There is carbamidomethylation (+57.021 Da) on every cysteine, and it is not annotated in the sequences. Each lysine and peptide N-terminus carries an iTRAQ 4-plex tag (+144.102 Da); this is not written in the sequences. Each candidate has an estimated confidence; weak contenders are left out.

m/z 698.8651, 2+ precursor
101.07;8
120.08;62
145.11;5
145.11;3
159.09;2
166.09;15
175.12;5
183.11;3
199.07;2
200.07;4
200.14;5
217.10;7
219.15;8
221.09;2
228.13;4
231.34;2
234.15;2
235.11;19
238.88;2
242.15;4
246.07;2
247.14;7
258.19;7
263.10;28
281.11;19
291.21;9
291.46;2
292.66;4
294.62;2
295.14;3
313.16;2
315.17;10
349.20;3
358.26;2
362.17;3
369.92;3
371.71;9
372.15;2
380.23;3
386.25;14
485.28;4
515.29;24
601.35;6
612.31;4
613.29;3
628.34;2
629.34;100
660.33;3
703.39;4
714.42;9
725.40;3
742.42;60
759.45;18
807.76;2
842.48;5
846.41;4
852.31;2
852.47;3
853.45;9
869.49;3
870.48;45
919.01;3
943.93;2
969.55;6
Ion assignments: 101.07 imm(Q), 120.08 imm(F), 166.09 y(1), 200.14 internal-NL-CO, 219.15 internal-VF-CO, 228.13 internal-NL, 242.15 internal-LQ, 247.14 internal-VF, 258.19 b(1), 263.10 y(2)-H2O, 281.11 y(2), 358.26 a(2), 362.17 internal-VFD, 372.15 internal-QEN, 386.25 b(2), 515.29 b(3), 612.31 b(4)-NH3, 629.34 b(4), 714.42 a(5), 725.40 b(5)-NH3, 742.42 b(5), 842.48 a(6), 852.47 b(6)-H2O, 853.45 b(6)-NH3, 870.48 b(6), 969.55 b(7)
ID: IQENLQVFDF (tentative) / IQENIQVFDF (tentative)
I/L variants: identical fragment masses.

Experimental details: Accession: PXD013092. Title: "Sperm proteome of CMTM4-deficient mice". Sample from Mus musculus. The sample: material: sperm; itraq mix: Cmtm4 knockout and wild type. The protease here was trypsin. Instrument used: Q Exactive.